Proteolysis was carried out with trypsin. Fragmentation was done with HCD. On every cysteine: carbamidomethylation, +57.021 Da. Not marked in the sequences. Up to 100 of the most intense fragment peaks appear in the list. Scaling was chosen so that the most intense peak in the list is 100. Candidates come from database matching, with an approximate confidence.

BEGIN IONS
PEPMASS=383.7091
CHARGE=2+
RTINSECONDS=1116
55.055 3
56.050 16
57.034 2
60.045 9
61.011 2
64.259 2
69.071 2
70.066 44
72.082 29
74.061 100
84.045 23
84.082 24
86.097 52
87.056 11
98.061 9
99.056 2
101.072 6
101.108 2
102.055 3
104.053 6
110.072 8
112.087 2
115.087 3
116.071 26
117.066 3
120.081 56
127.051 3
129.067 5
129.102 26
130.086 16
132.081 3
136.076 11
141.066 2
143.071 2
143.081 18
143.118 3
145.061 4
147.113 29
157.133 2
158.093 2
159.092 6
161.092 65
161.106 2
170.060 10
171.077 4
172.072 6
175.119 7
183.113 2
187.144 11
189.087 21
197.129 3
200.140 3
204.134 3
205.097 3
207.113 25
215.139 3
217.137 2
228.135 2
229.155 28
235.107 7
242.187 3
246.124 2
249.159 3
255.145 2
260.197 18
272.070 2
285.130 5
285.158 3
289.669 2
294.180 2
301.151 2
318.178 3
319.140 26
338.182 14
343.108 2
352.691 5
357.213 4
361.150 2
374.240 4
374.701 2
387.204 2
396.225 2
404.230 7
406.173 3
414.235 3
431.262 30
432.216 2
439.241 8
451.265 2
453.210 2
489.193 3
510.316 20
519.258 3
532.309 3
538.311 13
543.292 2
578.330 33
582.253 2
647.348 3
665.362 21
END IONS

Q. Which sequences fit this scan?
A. TSFGNLK
Chance of being right: 99%
Other possibilities: -

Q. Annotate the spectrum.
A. 60.045 -> imm. S; 74.061 -> a1; 84.082 -> imm. K-17; 86.097 -> imm. L/I; 87.056 -> imm. N; 101.108 -> imm. K; 120.081 -> imm. F; 129.102 -> y1-18; 130.086 -> y1-17; 147.113 -> y1; 161.092 -> a2; 171.077 -> b2-18; 172.072 -> internal GN; 189.087 -> b2; 200.140 -> internal NL-28; 205.097 -> internal FG; 207.113 -> internal SF-28; 228.135 -> internal NL; 235.107 -> internal SF; 242.187 -> y2-18; 260.197 -> y2; 285.158 -> internal GNL; 289.669 -> y5(2+); 319.140 -> internal FGN; 357.213 -> y3-17; 374.240 -> y3; 374.701 -> prec-18(2+); 406.173 -> internal SFGN; 414.235 -> y4-17; 431.262 -> y4; 578.330 -> y5; 647.348 -> y6-18; 665.362 -> y6

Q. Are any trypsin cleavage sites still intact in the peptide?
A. No, none.